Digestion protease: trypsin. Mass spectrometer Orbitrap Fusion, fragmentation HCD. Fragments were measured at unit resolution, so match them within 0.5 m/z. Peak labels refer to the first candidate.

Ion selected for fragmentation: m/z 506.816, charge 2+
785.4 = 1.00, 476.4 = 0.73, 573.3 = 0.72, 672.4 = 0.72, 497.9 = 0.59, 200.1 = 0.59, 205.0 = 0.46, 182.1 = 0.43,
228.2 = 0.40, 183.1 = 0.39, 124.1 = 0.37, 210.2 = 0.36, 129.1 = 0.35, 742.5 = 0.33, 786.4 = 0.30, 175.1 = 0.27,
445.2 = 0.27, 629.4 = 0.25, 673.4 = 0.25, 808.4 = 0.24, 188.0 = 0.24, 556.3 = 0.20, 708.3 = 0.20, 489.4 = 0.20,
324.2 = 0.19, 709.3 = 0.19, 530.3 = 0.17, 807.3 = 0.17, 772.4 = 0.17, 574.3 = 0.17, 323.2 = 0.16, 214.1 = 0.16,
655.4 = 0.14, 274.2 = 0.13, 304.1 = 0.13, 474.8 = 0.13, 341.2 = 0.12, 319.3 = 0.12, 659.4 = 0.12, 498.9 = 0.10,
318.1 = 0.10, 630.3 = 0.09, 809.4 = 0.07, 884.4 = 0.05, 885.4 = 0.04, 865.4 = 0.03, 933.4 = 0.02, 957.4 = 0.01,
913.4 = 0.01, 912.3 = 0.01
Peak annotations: 175.1 is y1 +R | 274.2 is y2 +V | 445.2 is y3 +K(+43.01) | 573.3 is y4 +Q | 672.4 is y5 +V | 785.4 is y6 +I | 884.4 is y7 +V | 228.2 is b2 +QV | 341.2 is b3 +I | 556.3 is y4-NH3 | 655.4 is y5-NH3 | 210.2 is b2-H2O | 323.2 is b3-H2O | 324.2 is b3-NH3 | 200.1 is a2 | 497.9 is prec-H2O^2 | 574.3 is y4 isotope | 673.4 is y5 isotope | 786.4 is y6 isotope
Interpretation: QVIVQK(+43.01)VR
Estimated confidence: probable
Next best: none in contention
Molecular formula: C44H81N15O12
Monoisotopic mass: 1011.6189 Da
Share of listed intensity explained: 52%
Cleavages seen: 7 of 7
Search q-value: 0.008